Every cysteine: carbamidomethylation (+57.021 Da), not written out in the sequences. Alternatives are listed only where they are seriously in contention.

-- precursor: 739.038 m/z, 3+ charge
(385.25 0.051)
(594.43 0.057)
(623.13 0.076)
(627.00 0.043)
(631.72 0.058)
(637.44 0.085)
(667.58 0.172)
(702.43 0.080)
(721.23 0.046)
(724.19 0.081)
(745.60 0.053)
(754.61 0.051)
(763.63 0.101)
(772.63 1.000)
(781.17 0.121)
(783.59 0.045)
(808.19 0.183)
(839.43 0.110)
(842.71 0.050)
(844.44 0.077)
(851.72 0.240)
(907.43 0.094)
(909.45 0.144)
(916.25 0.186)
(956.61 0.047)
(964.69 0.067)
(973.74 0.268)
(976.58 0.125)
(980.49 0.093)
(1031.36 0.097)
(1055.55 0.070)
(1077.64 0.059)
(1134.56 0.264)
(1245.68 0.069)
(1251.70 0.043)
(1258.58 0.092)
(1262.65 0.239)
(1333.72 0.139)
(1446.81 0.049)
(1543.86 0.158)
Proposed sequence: GVLDESAPLAQGSHSDSILYR, probability 99%
Modified residues: none; Calculated monoisotopic mass: 2214.0917 Da; Explained intensity: 69%; Backbone bonds with an ion: 10 of 20; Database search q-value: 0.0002; Neutral mass: 2214.092 Da
Matched peaks: b4 at 385.25 | y11++ at 631.72 | y12++ at 667.58 | y13++ at 724.19 | y14-H2O++ at 763.63 | y14++ at 772.63 | y15++ at 808.19 | y16-H2O++ at 842.71 | y16++ at 851.72 | y17-H2O++ or y17-NH3++ at 907.43 | y17++ at 916.25 | y18-H2O++ at 964.69 | y18++ at 973.74 | y9 at 1077.64 | y10 at 1134.56 | y11-NH3 at 1245.68 | y11 at 1262.65 | y12 at 1333.72 | y13 at 1446.81 | y14 at 1543.86

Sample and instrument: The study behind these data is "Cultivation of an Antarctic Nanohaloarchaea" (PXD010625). Experimental condition: run type: fraction series; organism: Candidatus Nanohaloarchaeum antarcticus with Halorubrum lacusprofundi (enrichment co-culture); material: cells (whole cell protein extract); extract: SDS-PAGE gel slice, in-gel trypsin digest; fraction: gel slice 95-175 kDa. Proteins were digested with trypsin. What were the spectra measured on? Orbitrap Fusion Lumos. Fragments were measured at unit resolution, so match them within 0.5 m/z.